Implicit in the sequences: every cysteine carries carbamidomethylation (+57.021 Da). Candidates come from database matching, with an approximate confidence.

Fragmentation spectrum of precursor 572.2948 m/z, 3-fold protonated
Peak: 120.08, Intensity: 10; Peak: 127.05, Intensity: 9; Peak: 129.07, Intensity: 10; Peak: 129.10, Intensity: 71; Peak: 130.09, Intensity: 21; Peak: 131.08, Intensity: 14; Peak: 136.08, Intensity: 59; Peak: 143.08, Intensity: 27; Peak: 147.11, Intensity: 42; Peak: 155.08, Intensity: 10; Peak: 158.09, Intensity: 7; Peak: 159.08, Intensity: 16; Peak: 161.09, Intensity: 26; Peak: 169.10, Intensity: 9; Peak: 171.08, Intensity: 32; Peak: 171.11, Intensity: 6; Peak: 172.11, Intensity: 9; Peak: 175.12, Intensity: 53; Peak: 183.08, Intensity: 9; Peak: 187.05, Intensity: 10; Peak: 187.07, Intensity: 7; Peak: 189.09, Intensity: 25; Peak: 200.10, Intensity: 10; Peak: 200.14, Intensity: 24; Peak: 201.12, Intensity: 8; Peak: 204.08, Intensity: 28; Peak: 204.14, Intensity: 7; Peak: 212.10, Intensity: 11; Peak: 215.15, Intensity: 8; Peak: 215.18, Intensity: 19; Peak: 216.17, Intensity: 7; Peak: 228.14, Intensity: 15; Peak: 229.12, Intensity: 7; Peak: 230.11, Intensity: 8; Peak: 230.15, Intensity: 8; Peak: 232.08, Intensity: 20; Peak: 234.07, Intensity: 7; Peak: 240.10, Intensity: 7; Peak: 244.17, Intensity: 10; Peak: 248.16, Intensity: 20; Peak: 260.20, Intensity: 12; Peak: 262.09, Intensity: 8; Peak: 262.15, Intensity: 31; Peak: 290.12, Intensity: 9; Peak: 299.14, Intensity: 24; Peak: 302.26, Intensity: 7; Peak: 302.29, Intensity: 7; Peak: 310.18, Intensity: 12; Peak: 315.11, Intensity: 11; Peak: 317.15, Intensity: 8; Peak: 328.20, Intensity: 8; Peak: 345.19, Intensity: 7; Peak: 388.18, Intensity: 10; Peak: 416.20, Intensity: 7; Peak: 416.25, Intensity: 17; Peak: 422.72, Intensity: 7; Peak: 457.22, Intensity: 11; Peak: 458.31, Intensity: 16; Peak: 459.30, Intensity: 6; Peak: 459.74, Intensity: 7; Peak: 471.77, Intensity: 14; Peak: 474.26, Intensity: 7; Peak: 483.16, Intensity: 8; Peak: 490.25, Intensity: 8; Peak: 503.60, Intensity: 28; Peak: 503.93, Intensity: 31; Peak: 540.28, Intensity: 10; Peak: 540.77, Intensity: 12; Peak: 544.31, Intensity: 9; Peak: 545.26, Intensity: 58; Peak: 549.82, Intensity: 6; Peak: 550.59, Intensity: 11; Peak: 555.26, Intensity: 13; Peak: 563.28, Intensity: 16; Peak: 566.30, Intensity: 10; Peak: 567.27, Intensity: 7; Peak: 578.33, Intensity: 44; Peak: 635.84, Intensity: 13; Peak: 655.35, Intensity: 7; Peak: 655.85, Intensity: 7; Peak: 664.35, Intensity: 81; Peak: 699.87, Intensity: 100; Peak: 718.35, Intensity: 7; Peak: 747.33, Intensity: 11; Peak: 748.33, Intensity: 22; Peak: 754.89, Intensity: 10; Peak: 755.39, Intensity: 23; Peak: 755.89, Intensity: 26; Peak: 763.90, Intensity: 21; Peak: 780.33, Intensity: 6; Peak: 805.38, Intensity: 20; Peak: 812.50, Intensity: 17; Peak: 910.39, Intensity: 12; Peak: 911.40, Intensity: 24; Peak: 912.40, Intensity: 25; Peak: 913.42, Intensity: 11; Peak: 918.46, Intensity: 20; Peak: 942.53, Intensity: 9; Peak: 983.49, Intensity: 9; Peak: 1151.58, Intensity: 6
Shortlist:
- STQAGDGGVTRPTAPATK	confident
Elemental formula: C70H119N23O27
Monoisotopic mass: 1713.8646 Da
Intensity explained: 39%
Cleavages seen: 10 of 17
Protein: Uncharacterized protein (Esi_0071_0036, D7G625)
Protein positions: 1628-1645
Taxon: Ectocarpus siliculosus
Observed mass: 1713.863 Da
Assignments: y15^2 (699.87) | y14^2 (664.35) | y1-H2O (129.10) | y12^2 (578.33) | y1 (147.11) | b2-H2O (171.08) | a2 (161.09) | y16-NH3^2+i (755.89) | b2 (189.09) | b3-H2O (299.14) | y16-NH3^2 (755.39) | y1-NH3 (130.09) | y16^2 (763.90) | y2 (248.16) | y4 (416.25) | y9^2 (471.77) | y13^2 (635.84) | b4 (388.18) | y16-H2O^2 (754.89) | y9 (942.53) | b3 (317.15) | y2-H2O (230.15) | y14-H2O^2+i (655.85) | y14-H2O^2 (655.35) | y11^2 (549.82)

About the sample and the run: The sample was sourced from Ectocarpus siliculosus. Conditions of this sample: strain: Ec32; material: histones from isolated nuclei; extract: acid-extracted histones, SDS-PAGE gel band, protease digest. Enzyme: trypsin. Instrument = Q Exactive HF-X; fragmentation = HCD.